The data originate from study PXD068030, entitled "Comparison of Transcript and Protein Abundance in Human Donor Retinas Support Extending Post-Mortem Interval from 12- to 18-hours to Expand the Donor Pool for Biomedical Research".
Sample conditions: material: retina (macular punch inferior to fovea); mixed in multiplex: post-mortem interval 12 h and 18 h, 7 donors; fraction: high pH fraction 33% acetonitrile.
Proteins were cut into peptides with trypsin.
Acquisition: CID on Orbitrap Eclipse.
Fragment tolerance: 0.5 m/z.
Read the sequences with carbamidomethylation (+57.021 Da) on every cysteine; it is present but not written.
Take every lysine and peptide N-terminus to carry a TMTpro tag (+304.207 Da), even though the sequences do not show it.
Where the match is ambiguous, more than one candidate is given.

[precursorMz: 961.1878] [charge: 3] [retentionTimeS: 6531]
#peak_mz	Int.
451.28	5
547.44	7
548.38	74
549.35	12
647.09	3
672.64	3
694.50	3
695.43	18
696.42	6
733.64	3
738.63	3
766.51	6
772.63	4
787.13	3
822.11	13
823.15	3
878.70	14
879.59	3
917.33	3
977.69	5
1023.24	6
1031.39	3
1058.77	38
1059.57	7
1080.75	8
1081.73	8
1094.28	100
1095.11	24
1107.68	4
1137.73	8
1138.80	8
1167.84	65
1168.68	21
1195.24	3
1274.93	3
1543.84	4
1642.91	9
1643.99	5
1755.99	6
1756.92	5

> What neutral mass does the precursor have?
The expression (m/z − 1.00728) × 3 evaluates to 2880.542 Da.

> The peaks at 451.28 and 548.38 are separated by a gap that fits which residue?
A gap of 97.10 fits proline (P), residue mass 97.05.

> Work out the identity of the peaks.
451.28 = y1+ +K, 548.38 = y2+ +P, 695.43 = y3+ +F, 766.51 = y4+ +A, 694.50 = b3+ +YII, 1107.68 = b7+, 1543.84 = b10+ +CYL, 772.63 = b10++, 1642.91 = b11+ +V, 822.11 = b11++, 1755.99 = b12+ +L, 878.70 = b12++, 1023.24 = b14++ +CE, 1058.77 = b15++ +A, 1094.28 = b16++ +A, 1167.84 = b17++ +F, 549.35 = y2+ iso1, 696.42 = y3+ iso1, 1643.99 = b11+ iso1

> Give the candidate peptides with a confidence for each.
YIIEQGVCYLVLCEAAFPK [99%]

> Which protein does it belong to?
Vesicle-trafficking protein SEC22b (SEC22B, O75396), residues 63 to 81.